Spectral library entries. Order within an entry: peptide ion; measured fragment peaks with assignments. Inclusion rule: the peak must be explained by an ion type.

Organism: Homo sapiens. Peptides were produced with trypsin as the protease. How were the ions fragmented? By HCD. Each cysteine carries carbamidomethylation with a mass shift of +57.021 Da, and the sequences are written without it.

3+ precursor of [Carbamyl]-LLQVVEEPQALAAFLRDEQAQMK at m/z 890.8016
120.081/0.202 (imm. F)
129.103/0.339 (a1)
147.113/0.120 (y1)
157.097/0.572 (b1)
200.140/0.171 (int. QV-28)
201.124/0.127 (int. VE-28)
226.119/0.189 (int. PQ)
228.135/0.175 (int. QV)
229.118/0.152 (int. VE)
242.150/0.715 (int. LQ)
270.181/0.657 (b2)
278.154/0.173 (y2)
297.156/0.184 (int. PQA)
341.219/0.172 (int. LQV)
389.186/0.088 (y3-17)
398.240/0.702 (b3)
410.241/0.087 (int. PQAL)
477.251/0.128 (y4)
497.309/0.483 (b4)
734.351/0.118 (y6)
908.974/0.817 (y16^2)
909.475/1.000 (y16^2 isotope)
964.491/0.127 (y17-18^2)
973.496/0.259 (y17^2)
1029.510/0.138 (y18-17^2)
1038.020/0.410 (y18^2)
1038.518/0.604 (y18^2 isotope)
1087.552/0.685 (y19^2)
1137.087/0.283 (y20^2)
1137.587/0.492 (y20^2 isotope)
1192.602/0.094 (y21-17^2)
1265.632/0.114 (y10)
1336.669/0.144 (y11)
1407.710/0.183 (y12)
Match probability: 99%

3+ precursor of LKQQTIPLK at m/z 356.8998
129.103/0.962 (y1-18)
130.087/0.459 (y1-17)
147.114/1.000 (y1)
179.129/0.353 (y3^2)
183.150/0.945 (int. IP-28)
211.145/0.550 (int. IP)
242.188/0.203 (b2)
257.125/0.126 (int. QQ)
260.198/0.716 (y2)
291.175/0.227 (b5-18^2)
291.671/0.141 (b5-17^2)
300.180/0.142 (b5^2)
469.791/0.166 (y8-17^2)
478.302/0.451 (y8^2)
486.270/0.138 (int. KQQT)
498.308/0.106 (b4)
581.344/0.470 (b5-18)
582.333/0.428 (b5-17)
599.355/0.554 (b5)
Match probability: 99%

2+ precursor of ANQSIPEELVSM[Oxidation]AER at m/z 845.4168
175.120/0.018 (y1)
186.089/0.067 (b2)
198.089/0.044 (int. QS-18)
216.100/0.020 (int. QS)
243.110/0.025 (int. NQ)
297.122/0.025 (b3-17)
311.174/0.044 (int. QSI-18)
314.148/0.080 (b3)
329.186/0.017 (int. QSI)
383.170/0.256 (b4-18)
384.157/0.022 (b4-17)
401.181/0.099 (b4)
496.255/0.145 (b5-18)
545.272/0.021 (y5-64)
588.787/0.045 (y10^2)
609.271/0.049 (y5)
708.336/0.023 (y6)
821.418/0.017 (y7)
1112.566/0.478 (y10-64)
1158.546/0.026 (y10-18)
1176.567/1.000 (y10)
1376.679/0.085 (y12)
Match probability: 99%